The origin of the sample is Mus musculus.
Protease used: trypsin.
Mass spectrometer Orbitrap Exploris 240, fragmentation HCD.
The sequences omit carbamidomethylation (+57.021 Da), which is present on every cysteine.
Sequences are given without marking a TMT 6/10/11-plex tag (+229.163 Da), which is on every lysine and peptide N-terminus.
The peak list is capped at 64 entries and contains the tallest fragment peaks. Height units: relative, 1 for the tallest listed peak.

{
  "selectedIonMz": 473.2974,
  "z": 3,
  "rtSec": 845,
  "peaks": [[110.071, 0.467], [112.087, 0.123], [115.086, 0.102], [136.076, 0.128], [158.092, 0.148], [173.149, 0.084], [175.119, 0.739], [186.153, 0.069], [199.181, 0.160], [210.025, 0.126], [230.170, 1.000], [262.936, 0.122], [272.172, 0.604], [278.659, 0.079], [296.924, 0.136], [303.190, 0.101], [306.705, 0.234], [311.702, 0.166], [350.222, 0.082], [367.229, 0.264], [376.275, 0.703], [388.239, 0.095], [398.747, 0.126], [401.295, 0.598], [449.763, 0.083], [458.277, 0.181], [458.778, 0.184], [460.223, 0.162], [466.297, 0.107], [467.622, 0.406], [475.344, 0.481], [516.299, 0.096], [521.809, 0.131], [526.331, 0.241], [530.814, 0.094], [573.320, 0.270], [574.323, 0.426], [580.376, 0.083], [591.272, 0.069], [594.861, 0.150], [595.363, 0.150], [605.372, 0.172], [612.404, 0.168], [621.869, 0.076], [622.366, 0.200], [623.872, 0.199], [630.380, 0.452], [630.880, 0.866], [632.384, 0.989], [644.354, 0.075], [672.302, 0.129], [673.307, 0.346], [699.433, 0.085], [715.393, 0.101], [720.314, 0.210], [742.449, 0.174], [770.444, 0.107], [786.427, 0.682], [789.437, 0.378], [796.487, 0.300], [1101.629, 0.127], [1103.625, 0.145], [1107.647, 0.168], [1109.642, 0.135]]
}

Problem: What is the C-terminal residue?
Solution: Lysine, K.

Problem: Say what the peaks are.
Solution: 376.275 [y1]; 475.344 [y2]; 612.404 [y3]; 306.705 [y3++]; 699.433 [y4]; 350.222 [y4++]; 796.487 [y5]; 398.747 [y5++]; 526.331 [y7++]; 367.229 [b1]; 466.297 [b2]; 311.702 [b3++]; 521.809 [b7++]; 605.372 [b3-NH3]; 303.190 [b3-NH3++]; 467.622 [p-NH3+++]; 110.071 [immonium H]; 112.087 [immonium R-NH3]; 230.170 [whole tag]

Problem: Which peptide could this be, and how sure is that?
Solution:
* HVRPSHVK (confident)

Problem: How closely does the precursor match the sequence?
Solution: By calculation the m/z is 473.2979, which means an error of -1.1 ppm.

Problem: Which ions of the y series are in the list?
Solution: y1, y2, y3, y4, y5 and y7.

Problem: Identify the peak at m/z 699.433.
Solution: m/z: 699.433 | Ion: y4 | Description: the last 4 residues (SHVK), charge 1+